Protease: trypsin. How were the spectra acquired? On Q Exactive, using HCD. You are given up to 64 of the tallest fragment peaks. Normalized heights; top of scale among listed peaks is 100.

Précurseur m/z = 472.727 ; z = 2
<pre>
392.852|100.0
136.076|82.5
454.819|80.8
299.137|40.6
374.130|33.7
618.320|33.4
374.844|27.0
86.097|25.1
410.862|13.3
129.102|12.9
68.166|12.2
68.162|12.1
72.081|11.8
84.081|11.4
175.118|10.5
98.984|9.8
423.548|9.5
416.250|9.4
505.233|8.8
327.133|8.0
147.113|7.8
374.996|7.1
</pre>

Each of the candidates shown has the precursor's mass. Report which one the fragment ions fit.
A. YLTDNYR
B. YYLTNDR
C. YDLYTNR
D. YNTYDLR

Selected: B, YYLTNDR. Looking at matched b and y ions, we get 1 for A, 4 for B, 1 for C and 1 for D.

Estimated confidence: 0.95
Marked peaks:
mz,ion
86.10,imm L/I
136.08,imm Y
175.12,y1
299.14,a2
327.13,b2
505.23,y4
618.32,y5